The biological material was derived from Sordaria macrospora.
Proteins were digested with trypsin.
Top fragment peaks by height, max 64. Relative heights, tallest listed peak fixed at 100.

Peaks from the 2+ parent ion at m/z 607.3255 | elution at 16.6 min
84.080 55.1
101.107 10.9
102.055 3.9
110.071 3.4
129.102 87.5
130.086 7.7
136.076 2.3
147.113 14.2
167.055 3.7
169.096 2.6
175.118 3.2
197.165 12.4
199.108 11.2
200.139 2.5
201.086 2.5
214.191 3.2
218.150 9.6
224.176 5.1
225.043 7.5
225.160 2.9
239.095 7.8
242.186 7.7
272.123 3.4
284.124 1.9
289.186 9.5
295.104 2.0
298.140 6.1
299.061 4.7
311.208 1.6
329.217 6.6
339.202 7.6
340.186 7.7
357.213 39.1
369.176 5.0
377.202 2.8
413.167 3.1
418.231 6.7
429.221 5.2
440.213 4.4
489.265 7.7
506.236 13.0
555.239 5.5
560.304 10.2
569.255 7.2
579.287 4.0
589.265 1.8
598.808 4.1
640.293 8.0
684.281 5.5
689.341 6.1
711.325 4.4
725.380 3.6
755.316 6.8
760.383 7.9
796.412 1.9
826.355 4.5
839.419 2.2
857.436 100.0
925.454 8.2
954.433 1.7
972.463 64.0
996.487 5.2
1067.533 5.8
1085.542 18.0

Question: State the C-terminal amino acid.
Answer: K, lysine.

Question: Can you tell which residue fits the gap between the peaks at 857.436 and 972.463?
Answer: The two peaks differ by 115.027; this matches aspartate (D), residue mass 115.027.

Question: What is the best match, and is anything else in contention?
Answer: KIDPAEAAEAAK
Certainty: 99%
Lower-ranked matches: none

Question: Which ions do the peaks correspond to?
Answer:
m/z 84.080: imm. K-NH3
m/z 101.107: a1
m/z 102.055: imm. E
m/z 129.102: y1-H2O
m/z 130.086: y1-NH3
m/z 147.113: y1
m/z 169.096: int. PA
m/z 200.139: y2-H2O
m/z 201.086: int. AE
m/z 214.191: a2
m/z 218.150: y2
m/z 224.176: b2-H2O
m/z 225.160: b2-NH3
m/z 242.186: b2
m/z 272.123: int. AEA
m/z 284.124: int. DPA
m/z 289.186: y3
m/z 298.140: int. PAE
m/z 329.217: a3
m/z 339.202: b3-H2O
m/z 340.186: b3-NH3
m/z 357.213: b3
m/z 369.176: int. PAEA
m/z 413.167: int. DPAE
m/z 418.231: y4
m/z 429.221: y9^2+
m/z 440.213: int. PAEAA
m/z 489.265: y5
m/z 560.304: y6
m/z 569.255: int. PAEAAE
m/z 598.808: precursor-NH3^2+
m/z 689.341: y7
m/z 725.380: b7
m/z 760.383: y8
m/z 796.412: b8
m/z 839.419: y9-H2O
m/z 857.436: y9
m/z 925.454: b9
m/z 972.463: y10
m/z 996.487: b10
m/z 1067.533: b11
m/z 1085.542: y11